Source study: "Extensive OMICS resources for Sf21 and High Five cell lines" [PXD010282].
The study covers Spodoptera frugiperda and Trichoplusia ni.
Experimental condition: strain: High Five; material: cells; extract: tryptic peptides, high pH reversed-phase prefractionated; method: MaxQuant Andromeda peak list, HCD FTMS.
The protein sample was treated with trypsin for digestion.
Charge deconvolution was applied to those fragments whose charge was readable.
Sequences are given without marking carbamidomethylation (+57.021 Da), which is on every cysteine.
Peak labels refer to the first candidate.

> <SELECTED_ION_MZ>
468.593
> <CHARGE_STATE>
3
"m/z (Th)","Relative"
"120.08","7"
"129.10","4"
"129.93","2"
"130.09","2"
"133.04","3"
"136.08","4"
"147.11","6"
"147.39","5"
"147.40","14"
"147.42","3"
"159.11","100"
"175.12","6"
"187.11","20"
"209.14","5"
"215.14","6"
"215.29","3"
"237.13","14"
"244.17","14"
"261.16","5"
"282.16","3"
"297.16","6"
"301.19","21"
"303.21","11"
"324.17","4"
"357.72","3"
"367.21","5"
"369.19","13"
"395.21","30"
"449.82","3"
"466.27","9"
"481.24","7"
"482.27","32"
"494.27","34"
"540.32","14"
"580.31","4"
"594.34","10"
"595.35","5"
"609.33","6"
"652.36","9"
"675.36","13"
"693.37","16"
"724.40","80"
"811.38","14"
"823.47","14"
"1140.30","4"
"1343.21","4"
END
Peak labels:
147.11  y1
244.17  y2
540.32  y5
724.40  y7
823.47  y8
609.33  y12++
187.11  b2
129.10  y1-H2O
130.09  y1-NH3
159.11  a2
209.14  int. VH-CO
237.13  int. VH
297.16  int. PAQ
324.17  int. SVH
395.21  int. ASVH
481.24  int. PSPAQ
Putative peptide: SVASVHVPSPAQPK
Posterior probability: 90%
Modifications: none | Bonds covered: 6 of 13 | Precursor neutral mass: 1402.757 Da